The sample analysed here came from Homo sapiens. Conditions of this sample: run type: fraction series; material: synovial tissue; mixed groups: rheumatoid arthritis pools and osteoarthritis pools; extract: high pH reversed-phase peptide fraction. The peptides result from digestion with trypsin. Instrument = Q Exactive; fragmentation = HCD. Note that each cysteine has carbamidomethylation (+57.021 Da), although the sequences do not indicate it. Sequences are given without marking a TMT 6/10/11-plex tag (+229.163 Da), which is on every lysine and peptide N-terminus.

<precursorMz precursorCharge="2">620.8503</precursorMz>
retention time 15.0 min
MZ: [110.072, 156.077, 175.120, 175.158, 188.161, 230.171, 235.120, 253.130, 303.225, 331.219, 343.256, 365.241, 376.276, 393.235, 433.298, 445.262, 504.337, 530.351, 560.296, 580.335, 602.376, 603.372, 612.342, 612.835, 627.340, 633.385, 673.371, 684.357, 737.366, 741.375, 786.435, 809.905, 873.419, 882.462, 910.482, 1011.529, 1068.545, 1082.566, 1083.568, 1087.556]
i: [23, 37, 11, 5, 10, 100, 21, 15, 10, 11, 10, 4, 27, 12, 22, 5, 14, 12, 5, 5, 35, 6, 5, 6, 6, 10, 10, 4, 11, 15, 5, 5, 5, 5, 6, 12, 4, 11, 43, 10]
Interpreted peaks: 230.171 is tag ion, 303.225 is a1, 331.219 is b1, 376.276 is y1, 433.298 is y2, 445.262 is b2, 504.337 is y3, 580.335 is a3, 612.342 is prec-NH3²⁺, 633.385 is y4, 737.366 is b4, 910.482 is y6
Candidate peptides: {"TNYEAGK": "confident"}
Chemical formula: C49[13C]8H91N11[15N]2O17
Error: -0.4 ppm
Share of listed intensity explained: 39%
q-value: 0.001
Source protein: Glutathione S-transferase P (GSTP1, P09211)
Species: Homo sapiens
Observed mass: 1239.686 Da
Specificity: one end was not made by the enzyme